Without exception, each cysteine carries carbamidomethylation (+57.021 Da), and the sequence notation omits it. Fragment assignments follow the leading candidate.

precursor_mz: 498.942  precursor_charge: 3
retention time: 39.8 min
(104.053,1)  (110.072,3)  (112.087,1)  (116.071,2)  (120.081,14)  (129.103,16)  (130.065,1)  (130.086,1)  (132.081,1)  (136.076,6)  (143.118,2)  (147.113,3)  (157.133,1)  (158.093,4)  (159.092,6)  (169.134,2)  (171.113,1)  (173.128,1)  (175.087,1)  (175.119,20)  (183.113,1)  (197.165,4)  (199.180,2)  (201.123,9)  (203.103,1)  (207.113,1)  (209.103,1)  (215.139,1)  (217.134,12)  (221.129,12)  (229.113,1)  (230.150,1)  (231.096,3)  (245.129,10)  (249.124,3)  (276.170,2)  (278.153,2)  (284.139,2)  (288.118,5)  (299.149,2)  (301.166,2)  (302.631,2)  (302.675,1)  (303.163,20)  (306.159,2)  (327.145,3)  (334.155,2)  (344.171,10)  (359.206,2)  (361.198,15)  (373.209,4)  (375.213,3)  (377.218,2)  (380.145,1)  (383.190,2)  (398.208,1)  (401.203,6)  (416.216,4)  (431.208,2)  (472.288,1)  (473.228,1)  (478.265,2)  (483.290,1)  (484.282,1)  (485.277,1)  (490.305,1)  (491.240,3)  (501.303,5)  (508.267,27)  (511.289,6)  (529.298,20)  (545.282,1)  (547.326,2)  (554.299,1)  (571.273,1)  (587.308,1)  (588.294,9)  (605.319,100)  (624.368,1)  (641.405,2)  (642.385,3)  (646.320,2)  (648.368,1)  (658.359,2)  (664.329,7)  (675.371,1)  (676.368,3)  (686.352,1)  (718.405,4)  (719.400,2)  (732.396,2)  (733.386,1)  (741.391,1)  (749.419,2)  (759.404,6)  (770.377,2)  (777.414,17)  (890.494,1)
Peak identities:
175.119 y1
361.198 y2
508.267 y3
605.319 y4
303.163 y4++
718.405 y5
249.124 b2
377.218 b3
478.265 b4
664.329 b6
777.414 b7
890.494 b8
158.093 y1-NH3
344.171 y2-NH3
491.240 y3-NH3
587.308 y4-H2O
588.294 y4-NH3
359.206 b3-H2O
646.320 b6-H2O
759.404 b7-H2O
485.277 b9-H2O++
221.129 a2
749.419 a7
143.118 int GL-CO
171.113 int GL
203.103 int TE-CO
217.134 int PF-CO
230.150 int KT
231.096 int TE
245.129 int PF
276.170 int FK
288.118 int TEG
306.159 int FW-CO
334.155 int FW
401.203 int TEGL
416.216 int KTEG
431.208 int PFW
112.087 imm. R-NH3
120.081 imm. F
159.092 imm. W
Suggested sequence: TFKTEGLLPFWR, 99%
PTMs: none
Formula: C73H107N17O17
Calculated mass: 1493.8031 Da
Explained intensity: 70%
Cleavages seen: 9 of 11
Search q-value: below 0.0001
From protein: ADP/ATP translocase (A0A068Y8Z3)
Organism: Echinococcus multilocularis
Measured neutral mass: 1493.804 Da

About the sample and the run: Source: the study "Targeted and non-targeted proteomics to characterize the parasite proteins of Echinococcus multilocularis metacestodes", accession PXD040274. This one is from Echinococcus multilocularis. Experimental condition: material: metacestode vesicle tissue; method: nanoLC C18, Q Exactive, data-dependent label-free. Protease used: trypsin. Which fragmentation method? HCD.